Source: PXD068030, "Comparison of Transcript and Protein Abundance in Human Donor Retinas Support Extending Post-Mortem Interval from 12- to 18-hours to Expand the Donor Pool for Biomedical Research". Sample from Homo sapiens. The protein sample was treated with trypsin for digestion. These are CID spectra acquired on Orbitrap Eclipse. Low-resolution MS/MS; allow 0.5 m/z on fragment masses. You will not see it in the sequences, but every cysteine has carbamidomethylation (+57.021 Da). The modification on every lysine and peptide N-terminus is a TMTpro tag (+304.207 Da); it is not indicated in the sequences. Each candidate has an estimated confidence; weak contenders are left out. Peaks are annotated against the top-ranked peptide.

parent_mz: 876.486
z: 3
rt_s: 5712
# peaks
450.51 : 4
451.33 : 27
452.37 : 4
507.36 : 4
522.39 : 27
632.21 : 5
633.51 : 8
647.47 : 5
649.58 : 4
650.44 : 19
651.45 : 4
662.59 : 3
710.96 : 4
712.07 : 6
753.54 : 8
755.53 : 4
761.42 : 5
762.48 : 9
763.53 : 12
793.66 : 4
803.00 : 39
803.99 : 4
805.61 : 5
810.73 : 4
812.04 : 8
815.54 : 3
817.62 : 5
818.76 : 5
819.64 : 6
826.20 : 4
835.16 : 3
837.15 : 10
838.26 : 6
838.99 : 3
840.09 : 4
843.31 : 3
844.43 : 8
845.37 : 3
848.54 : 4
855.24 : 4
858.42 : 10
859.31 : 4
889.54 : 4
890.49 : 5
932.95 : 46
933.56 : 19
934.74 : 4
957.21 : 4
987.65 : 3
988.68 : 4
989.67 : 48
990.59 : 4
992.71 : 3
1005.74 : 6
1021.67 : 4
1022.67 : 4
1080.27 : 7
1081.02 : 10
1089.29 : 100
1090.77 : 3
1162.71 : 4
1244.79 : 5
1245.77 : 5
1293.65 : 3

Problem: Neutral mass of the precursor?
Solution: It is 2626.436 Da, since (m/z − 1.00728) × 3 gives that value.

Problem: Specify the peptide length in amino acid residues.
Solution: It has 19 residues.

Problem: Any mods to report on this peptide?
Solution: Nope.

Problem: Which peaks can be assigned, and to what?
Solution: 451.33 = y1 | 522.39 = y2 | 650.44 = y3 | 763.53 = y4 | 1005.74 = y6 | 761.42 = b5 | 889.54 = b7 | 1162.71 = b9 | 1293.65 = b10 | 762.48 = b12^2+ | 812.04 = b13^2+ | 932.95 = b15^2+ | 989.67 = b16^2+ | 1089.29 = b18^2+ | 987.65 = y6-H2O | 803.00 = b13-H2O^2+ | 452.37 = y1 iso1 | 651.45 = y3 iso1

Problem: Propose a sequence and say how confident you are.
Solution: SAGLQGACLMETVELLQAK (99%)

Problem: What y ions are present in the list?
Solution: y1, y2, y3, y4 and y6.

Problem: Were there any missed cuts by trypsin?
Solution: Zero.

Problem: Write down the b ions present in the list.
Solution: b5, b7, b9, b10, b12, b13, b15, b16 and b18.

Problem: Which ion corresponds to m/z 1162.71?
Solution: Ion: b9. m/z: 1162.71. Corresponds to the first 9 residues (SAGLQGACL), charge 1+.